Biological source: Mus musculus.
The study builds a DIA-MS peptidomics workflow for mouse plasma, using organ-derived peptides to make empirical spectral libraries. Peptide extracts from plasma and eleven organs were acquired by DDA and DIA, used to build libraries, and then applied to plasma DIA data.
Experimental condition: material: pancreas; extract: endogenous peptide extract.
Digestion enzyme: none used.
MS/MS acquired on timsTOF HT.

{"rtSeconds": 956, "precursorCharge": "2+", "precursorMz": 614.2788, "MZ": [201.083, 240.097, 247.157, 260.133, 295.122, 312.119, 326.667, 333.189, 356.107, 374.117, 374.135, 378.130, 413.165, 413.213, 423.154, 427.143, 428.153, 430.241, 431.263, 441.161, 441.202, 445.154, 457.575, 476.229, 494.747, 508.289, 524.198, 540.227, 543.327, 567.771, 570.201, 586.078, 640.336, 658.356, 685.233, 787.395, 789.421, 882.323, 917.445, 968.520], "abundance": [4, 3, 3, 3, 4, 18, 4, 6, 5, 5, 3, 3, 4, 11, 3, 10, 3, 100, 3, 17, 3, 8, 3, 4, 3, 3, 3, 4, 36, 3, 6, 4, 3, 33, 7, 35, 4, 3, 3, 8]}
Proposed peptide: (-17.03)-QEAEEDLPSAR
Reliability: very high
Formula: C50H78N14O22
Theoretical neutral mass: 1226.5415 Da
Explained intensity: 77%
Cleavages seen: 6 of 10
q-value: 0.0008
Organism: Mus musculus
Precursor neutral mass: 1226.543 Da
Residues the ladder does not order: Q1-A3, S9-R11
Matched peaks: [(430.241, "y4"), (543.327, "y5"), (787.395, "y7"), (658.356, "y6"), (312.119, "b3"), (441.161, "b4"), (413.213, "y4-17"), (445.154, "internal AEED"), (685.233, "b6"), (333.189, "y3"), (570.201, "b5"), (356.107, "internal EED-18"), (374.117, "internal EED"), (413.165, "a4"), (640.336, "y6-18"), (423.154, "b4-18")]